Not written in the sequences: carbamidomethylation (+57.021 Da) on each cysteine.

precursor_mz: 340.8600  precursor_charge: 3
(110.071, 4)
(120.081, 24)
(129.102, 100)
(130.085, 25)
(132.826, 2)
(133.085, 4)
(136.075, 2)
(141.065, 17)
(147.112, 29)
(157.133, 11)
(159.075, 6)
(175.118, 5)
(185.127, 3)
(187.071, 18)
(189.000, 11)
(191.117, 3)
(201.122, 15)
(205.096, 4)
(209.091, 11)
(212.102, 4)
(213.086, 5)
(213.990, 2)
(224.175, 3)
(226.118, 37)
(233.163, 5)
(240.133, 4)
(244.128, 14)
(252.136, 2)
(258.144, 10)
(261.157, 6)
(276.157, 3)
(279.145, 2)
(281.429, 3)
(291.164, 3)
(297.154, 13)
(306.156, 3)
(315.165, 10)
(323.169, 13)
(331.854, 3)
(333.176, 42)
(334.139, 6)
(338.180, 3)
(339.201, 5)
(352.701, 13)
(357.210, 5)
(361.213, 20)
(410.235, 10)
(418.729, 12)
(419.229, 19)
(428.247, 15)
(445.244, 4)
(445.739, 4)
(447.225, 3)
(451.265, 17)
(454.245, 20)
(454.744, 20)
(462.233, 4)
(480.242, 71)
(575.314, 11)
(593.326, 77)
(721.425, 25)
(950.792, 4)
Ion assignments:
120.081,immonium F
129.102,y1-H2O
130.085,y1-NH3
147.112,y1
157.133,a2
159.075,internal AN[+0.9840]-CO
185.127,b2
187.071,internal AN[+0.9840]
205.096,internal FG
233.163,internal LF-CO
244.128,internal N[+0.9840]K
258.144,y2-H2O
261.157,internal LF
276.157,y2
315.165,y3-H2O
333.176,y3
334.139,internal FGE
352.701,y6-NH3++
357.210,internal N[+0.9840]KL
361.213,y6++
410.235,b4-H2O
418.729,y7++
428.247,b4
445.244,y8-H2O++
454.245,y8++
454.744,y8++ isotope
462.233,y4-H2O
480.242,y4
575.314,y5-H2O
593.326,y5
721.425,y6
Proposed sequence: IAN[+0.9840]KLFGEK
Confidence: very strong, 99%
Calculated monoisotopic mass: 1019.5651 Da | Precursor mass error: -6.8 ppm | Bond coverage: 8 of 8

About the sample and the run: Organism: Homo sapiens. The protein sample was treated with trypsin for digestion. Frag. method: HCD.